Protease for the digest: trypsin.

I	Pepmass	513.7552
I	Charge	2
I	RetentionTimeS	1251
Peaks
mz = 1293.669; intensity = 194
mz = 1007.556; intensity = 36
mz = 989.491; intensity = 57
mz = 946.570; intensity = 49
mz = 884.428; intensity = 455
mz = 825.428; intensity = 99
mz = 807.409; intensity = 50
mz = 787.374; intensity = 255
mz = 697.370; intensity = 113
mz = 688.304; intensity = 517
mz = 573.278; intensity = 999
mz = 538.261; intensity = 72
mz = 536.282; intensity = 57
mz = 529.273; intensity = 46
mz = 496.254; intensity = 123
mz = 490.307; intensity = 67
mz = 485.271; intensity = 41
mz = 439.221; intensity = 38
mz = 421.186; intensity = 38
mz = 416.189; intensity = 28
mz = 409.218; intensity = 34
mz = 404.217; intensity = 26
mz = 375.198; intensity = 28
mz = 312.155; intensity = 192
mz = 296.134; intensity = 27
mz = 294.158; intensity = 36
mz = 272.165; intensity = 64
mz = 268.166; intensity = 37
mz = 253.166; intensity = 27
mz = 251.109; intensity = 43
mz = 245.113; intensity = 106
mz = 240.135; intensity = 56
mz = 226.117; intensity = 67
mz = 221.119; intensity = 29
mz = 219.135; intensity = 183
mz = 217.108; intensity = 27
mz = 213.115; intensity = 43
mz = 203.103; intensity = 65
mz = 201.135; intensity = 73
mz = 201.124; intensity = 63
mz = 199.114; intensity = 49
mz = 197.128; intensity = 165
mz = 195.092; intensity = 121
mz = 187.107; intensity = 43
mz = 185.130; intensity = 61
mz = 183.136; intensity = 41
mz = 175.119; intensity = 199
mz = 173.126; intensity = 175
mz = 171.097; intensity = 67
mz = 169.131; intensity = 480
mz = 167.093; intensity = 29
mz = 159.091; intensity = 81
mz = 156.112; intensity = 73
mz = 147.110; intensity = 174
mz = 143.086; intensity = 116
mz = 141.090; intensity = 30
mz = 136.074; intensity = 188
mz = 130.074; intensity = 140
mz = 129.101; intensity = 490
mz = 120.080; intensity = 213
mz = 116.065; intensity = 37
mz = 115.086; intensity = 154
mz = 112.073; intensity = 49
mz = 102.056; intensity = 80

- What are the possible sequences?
  AAPVDPWDR
Assignment confidence: 0.98

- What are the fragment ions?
  573.278 → y4+
688.304 → y5+
884.428 → y7+
787.374 → y6+
175.119 → y1+
312.155 → int PVD
115.086 → a2+
159.091 → immonium W
240.135 → b3+
268.166 → int APV